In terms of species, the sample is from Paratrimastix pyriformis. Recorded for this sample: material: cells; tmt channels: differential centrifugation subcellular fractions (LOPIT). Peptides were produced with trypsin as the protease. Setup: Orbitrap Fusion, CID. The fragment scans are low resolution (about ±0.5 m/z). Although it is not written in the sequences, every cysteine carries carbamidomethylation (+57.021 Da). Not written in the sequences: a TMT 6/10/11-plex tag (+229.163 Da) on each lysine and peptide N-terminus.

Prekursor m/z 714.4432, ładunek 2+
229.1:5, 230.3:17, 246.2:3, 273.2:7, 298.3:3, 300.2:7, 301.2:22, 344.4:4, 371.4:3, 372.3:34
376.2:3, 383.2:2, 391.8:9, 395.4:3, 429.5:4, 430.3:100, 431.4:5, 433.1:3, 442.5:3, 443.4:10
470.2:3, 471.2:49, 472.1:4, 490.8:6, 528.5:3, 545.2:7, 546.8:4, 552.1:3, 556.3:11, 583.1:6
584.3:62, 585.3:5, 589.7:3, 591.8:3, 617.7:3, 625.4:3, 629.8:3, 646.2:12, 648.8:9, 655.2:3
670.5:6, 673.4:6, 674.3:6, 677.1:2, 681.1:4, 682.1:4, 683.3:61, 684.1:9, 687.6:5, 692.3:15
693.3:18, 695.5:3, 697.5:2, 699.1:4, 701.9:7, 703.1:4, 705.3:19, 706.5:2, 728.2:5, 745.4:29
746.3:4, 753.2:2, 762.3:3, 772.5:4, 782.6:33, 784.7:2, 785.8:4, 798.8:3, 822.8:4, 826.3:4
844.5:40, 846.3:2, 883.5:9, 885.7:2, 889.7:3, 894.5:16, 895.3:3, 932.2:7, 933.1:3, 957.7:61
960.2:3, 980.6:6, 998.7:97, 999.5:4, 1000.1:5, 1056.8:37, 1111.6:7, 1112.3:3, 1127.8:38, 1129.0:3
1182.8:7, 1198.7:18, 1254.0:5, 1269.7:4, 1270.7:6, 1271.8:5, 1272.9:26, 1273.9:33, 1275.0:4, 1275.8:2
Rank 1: AAVLVVTDLAAR
Chance of being right: 99%
Not ruled out: none
Modified residues: only the fixed ones
Molecular formula: C61[13C]4H115N16[15N]O18
Theoretical neutral mass: 1426.8711 Da
Precursor error: +0.6 ppm
Intensity explained: 68%
Bond coverage: 10 of 11
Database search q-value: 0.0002
Organism: Paratrimastix pyriformis
Measured neutral mass: 1426.872 Da
Identified fragments:
* 246.2 = y2
* 430.3 = y4
* 545.2 = y5
* 646.2 = y6
* 745.4 = y7
* 844.5 = y8
* 957.7 = y9
* 1056.8 = y10
* 1127.8 = y11
* 301.2 = b1
* 372.3 = b2
* 471.2 = b3
* 584.3 = b4
* 683.3 = b5
* 782.6 = b6
* 883.5 = b7
* 998.7 = b8
* 1111.6 = b9
* 1182.8 = b10
* 229.1 = y2-17
* 300.2 = y3-17
* 980.6 = b8-18
* 273.2 = a1
* 344.4 = a2
* 443.4 = a3
* 556.3 = a4
* 705.3 = precursor-18^2+
* 431.4 = y4 isotope
* 472.1 = b3 isotope
* 585.3 = b4 isotope
* 684.1 = b5 isotope
* 746.3 = y7 isotope